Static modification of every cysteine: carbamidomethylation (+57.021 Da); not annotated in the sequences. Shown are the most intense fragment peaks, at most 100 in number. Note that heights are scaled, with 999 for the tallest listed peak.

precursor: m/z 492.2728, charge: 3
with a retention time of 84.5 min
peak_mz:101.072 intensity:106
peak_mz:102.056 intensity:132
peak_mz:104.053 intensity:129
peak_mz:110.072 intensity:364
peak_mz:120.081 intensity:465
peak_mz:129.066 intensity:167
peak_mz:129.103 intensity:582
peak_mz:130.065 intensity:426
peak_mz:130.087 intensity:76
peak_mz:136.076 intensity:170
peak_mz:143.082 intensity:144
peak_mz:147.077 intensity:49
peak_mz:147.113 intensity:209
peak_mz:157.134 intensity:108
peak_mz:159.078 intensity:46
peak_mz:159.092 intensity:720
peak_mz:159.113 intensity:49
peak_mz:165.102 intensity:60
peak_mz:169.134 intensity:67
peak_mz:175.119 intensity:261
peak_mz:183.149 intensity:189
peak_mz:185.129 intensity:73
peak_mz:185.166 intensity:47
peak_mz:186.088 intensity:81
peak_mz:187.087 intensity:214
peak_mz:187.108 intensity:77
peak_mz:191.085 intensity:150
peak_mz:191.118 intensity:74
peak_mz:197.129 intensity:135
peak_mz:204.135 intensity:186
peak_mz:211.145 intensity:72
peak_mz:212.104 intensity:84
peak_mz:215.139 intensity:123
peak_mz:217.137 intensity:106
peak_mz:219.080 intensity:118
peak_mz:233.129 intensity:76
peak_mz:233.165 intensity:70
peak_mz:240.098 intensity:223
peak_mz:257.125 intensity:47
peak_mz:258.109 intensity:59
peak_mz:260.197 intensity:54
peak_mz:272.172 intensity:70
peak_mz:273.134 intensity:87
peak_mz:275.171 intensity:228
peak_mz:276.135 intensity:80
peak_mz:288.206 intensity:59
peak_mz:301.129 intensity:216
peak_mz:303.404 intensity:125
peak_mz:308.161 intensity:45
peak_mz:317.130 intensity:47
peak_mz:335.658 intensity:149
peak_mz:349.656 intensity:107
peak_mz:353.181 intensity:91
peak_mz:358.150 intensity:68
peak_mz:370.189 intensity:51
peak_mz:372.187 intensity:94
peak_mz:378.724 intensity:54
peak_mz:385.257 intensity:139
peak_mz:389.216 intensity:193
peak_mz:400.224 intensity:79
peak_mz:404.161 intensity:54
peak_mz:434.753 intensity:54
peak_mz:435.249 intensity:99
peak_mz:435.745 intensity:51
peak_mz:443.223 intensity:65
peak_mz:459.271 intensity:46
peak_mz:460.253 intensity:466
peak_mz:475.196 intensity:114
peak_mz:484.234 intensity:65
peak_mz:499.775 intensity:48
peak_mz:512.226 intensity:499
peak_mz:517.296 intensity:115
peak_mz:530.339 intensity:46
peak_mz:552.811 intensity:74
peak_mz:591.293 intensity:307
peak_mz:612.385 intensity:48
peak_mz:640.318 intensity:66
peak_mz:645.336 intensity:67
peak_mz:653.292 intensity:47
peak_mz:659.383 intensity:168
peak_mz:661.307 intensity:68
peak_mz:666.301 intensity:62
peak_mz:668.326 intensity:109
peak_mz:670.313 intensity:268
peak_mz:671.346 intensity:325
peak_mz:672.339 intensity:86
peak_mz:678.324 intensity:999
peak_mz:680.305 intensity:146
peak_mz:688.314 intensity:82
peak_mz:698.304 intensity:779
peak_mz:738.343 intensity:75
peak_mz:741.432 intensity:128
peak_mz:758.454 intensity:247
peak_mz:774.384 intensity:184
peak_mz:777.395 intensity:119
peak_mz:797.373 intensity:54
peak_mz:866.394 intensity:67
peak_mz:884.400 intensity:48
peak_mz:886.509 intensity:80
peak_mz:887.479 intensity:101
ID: EQLAFQVEQVKR
Confidence in the match: firm
Not ruled out: none close
Chemical formula: C65H107N19O20
Mass error: +1.8 ppm
Explained intensity: 16%
Backbone bonds with an ion: 8 of 11
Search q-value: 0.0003
Measured neutral mass: 1473.797 Da
Identified fragments: {"120.081": "F immonium", "175.119": "y1+", "758.454": "y6+", "240.098": "b2-H2O+", "659.383": "y5+", "385.257": "y3-NH3+", "102.056": "a1+", "741.432": "y6-NH3+", "517.296": "y8++", "101.072": "Q immonium", "435.249": "y7-NH3++", "353.181": "b3-H2O+", "886.509": "y7+", "552.811": "y9++", "258.109": "b2+", "434.753": "y7-H2O++", "530.339": "y4+"}

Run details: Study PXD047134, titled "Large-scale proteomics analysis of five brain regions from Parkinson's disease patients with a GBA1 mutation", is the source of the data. Organism of origin: Homo sapiens. The sample: material: brain tissue; clinical group: idiopathic Parkinson's disease. Proteolytic enzyme: trypsin. The instrument in this experiment was Q Exactive HF; ions were fragmented by HCD.